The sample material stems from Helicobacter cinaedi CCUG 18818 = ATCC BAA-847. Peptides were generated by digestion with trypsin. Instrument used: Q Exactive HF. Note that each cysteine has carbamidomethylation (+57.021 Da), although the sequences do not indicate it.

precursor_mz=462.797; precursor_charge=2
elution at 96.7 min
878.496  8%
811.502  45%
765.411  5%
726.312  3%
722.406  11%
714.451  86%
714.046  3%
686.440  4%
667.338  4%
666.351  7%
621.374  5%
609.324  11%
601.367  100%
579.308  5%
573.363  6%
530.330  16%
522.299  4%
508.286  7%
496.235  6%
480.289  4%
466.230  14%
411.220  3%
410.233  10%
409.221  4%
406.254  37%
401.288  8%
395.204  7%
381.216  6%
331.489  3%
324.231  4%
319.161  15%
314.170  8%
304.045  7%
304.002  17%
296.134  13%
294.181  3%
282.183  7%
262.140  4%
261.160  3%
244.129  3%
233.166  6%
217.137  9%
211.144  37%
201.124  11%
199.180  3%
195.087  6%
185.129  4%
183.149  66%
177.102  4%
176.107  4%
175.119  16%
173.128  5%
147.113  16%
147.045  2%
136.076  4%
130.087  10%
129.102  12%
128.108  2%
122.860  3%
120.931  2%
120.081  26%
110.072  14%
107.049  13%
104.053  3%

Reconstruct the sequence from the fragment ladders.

The precursor is at m/z 462.797, its charge is 2+, and its neutral mass is 923.579 Da.

The y series is read from the C-terminus and starts from water plus a proton (19.018):
y1 175.119: +156.101 = R
y3 401.288: +226.169 = tentatively L/I + L/I
y4 530.330: +129.042 = E
y5 601.367: +71.037 = A
y6 714.451: +113.084 = L/I
y7 811.502: +97.051 = P
From the final y ion to the whole peptide (MH+): 113.08 = L/I

Reading the b ions from the N-terminus, with a proton (1.007) as the start:
b2 211.144: +210.137 = tentatively L/I + P, order unknown
b3 324.231: +113.087 = L/I

These steps get as far as LPLAE{226.169}R, leaving the gaps open. I and L are not distinguished.

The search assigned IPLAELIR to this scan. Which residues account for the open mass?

226.169: LI, 226.168 by calculation
Calculated mass 923.580 Da; observed 923.579 Da.

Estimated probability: 0.99
Ions assigned:
  601.367 y5
  714.451 y6
  183.149 a2
  811.502 y7
  406.254 y7^2+
  211.144 b2
  175.119 y1
  530.330 y4
  401.288 y3
  314.170 LAE internal
  282.183 PLA internal
  185.129 LA internal
  324.231 b3
  411.220 PLAE internal